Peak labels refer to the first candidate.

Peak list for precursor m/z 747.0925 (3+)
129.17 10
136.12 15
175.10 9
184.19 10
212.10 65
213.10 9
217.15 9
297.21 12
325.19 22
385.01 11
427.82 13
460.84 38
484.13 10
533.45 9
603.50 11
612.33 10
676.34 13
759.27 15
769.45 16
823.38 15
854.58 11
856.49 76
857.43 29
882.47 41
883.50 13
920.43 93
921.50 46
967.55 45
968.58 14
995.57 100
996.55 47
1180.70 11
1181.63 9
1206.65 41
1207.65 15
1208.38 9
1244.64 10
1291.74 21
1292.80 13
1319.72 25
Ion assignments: 995.57: b8 | 920.43: y7 | 996.55: b8 isotope | 921.50: y7 isotope | 967.55: b16-H2O++ or a8 | 882.47: b7 | 1206.65: b10 | 460.84: y7++ | 1319.72: b11 | 769.45: b6 | 823.38: y6 | 1207.65: b10 isotope | 883.50: b7 isotope | 676.34: y5 | 1244.64: y10 | 484.13: b4 | 612.33: a5 | 175.10: y1
ID: LQELRELIPNIPFQM(ox)LLR
P(correct): 99%
Other candidates: none
Mass error: -0.1 ppm
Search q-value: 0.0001

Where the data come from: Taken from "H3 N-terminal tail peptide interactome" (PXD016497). The biological material was derived from Xenopus laevis. Conditions of this sample: material: egg extract; extract: biotinylated H3.3 N-terminal tail peptide pull-down, streptavidin beads. The protease used was trypsin. Tandem mass spectra were obtained on Orbitrap Fusion by means of HCD fragmentation. MS2 resolution: low (0.5 m/z tolerance).